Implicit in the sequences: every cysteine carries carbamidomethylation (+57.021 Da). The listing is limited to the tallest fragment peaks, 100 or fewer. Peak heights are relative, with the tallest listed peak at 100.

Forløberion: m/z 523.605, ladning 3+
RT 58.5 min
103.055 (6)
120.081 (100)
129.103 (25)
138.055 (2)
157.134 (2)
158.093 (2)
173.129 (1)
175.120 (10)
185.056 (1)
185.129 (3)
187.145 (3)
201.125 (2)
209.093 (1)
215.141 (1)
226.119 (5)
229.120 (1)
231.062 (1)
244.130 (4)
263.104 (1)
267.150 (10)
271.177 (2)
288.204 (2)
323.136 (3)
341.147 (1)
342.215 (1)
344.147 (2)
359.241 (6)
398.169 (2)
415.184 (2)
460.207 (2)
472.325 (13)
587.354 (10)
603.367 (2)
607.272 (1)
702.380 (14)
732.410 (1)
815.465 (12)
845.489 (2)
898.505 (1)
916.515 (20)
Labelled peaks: 120.081 = imm(F), 157.134 = internal-LA-CO, 158.093 = y1-NH3, 175.120 = y1, 185.129 = internal-LA, 187.145 = internal-TI-CO, 201.125 = internal-ID-CO, 215.141 = internal-TI, 229.120 = internal-ID, 231.062 = internal-DD, 244.130 = internal-DK, 263.104 = internal-FD, 267.150 = a2, 271.177 = y2-NH3, 288.204 = y2, 342.215 = y3-NH3, 344.147 = internal-IDD, 359.241 = y3, 415.184 = internal-DDLA, 460.207 = internal-DDKT, 472.325 = y4, 587.354 = y5, 702.380 = y6, 815.465 = y7, 898.505 = y8-H2O, 916.515 = y8
Best hit: FFDDKTIDDLALR (secure)
Mods: none; Molecular formula: C71H109N17O23; Theoretical neutral mass: 1567.7882 Da; Share of listed intensity explained: 81%; Cleavages seen: 8 of 12; Source protein: TrkA N-terminal domain protein (FUT82_11410, A0A0B7GW98); Residues: 159-171; Measured neutral mass: 1567.793 Da; Order not fixed by the main ion series: F1-K5

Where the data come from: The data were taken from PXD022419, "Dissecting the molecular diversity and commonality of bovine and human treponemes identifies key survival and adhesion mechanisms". The sample: material: cell pellet. Digestion enzyme: trypsin. Instrument: Q Exactive.